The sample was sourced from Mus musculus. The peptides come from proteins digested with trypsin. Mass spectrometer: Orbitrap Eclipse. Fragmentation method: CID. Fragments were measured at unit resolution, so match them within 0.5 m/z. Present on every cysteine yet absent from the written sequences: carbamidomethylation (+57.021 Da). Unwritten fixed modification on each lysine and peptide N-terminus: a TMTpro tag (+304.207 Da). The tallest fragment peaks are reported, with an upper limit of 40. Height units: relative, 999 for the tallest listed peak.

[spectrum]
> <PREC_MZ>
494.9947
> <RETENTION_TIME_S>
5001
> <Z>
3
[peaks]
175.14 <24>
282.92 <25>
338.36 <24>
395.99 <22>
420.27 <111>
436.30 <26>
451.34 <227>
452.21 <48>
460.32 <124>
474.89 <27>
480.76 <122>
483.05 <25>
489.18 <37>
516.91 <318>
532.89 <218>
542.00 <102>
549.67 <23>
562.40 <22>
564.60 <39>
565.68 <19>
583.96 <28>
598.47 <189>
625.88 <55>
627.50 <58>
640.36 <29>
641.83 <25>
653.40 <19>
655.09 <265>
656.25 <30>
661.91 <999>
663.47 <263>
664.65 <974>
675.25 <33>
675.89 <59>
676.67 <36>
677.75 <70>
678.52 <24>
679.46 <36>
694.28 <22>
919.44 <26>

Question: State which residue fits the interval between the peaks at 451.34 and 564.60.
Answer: That is a gap of 113.26, so it matches leucine or isoleucine (L/I) (residue mass 113.08).

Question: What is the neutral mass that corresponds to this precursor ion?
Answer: Result 1481.962 Da; calc: (m/z − 1.00728) × 3.

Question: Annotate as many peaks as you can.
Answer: 282.92 (y2(2+)) | 338.36 (b3(2+)) | 451.34 (y1) | 452.21 (y1 M+1) | 460.32 (b5(2+)) | 489.18 (precursor-H2O(3+)) | 516.91 (b6(2+)) | 562.40 (b2) | 564.60 (y2) | 565.68 (y2 M+1)

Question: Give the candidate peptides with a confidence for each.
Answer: RTLLMIK
Chance of being right: 0.85
Not ruled out: n/a

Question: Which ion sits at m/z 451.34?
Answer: The annotation at m/z 451.34 is y1, which stands for the last residue (K), charge 1+.

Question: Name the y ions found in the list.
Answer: y1 and y2.

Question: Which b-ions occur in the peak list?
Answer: b2, b3, b5 and b6.